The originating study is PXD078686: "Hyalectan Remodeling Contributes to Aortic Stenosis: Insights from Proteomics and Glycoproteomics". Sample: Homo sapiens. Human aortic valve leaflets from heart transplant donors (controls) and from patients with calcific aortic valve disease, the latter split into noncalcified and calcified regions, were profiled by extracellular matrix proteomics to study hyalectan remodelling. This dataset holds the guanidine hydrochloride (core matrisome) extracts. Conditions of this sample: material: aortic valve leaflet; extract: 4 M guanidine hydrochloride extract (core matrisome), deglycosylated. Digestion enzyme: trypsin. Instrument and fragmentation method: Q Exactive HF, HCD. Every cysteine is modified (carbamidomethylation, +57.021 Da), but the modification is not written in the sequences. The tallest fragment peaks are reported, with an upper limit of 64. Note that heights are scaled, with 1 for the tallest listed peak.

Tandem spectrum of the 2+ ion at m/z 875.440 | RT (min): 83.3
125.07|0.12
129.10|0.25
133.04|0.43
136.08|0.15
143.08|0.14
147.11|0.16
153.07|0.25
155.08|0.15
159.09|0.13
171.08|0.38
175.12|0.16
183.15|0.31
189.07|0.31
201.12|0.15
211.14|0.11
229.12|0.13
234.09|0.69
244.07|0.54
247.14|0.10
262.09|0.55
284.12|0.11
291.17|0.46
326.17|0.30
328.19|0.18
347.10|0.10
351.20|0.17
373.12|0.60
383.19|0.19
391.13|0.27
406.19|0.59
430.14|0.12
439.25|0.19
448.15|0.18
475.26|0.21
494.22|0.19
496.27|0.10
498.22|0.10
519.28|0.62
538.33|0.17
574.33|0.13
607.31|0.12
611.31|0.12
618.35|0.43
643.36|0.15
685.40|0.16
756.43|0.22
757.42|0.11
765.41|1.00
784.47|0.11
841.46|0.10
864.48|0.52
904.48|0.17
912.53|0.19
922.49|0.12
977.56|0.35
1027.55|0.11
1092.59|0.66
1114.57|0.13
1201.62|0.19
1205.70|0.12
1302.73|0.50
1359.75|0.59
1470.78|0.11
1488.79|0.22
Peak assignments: y1 (147.11), y3 (291.17), y4 (406.19), y5 (519.28), y6 (618.35), y7 (765.41), y8 (864.48), y9 (977.56), y10 (1092.59), y12 (1302.73), y13 (1359.75), y14 (1488.79), b2 (262.09), b3 (391.13), b4 (448.15), y1-H2O (129.10), y12-NH3 2+ (643.36), y14-H2O (1470.78), b2-H2O (244.07), b3-H2O (373.12), b4-H2O (430.14), a1 (133.04), a2 (234.09), internal GP (155.08), internal PI-CO (183.15), internal ID-CO (201.12), internal PI (211.14), internal ID (229.12), internal VF (247.14), internal EGP (284.12), internal PID (326.17), internal DLV (328.19), internal GPID (383.19), internal PIDL (439.25), internal DLVF (475.26)
Ranking:
1) CTEGPIDLVFVIDGSK 99%
Elemental formula: C77H124N18O26S
Calculated monoisotopic mass: 1748.8655 Da
Matched intensity: 73%
Cleavages seen: 12 of 15
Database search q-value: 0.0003
Protein match: Matrilin-2 (MATN2, O00339)
Organism: Homo sapiens
Measured neutral mass: 1748.865 Da
Residues the ladder does not order: C1-T2, P5-I6, G14-S15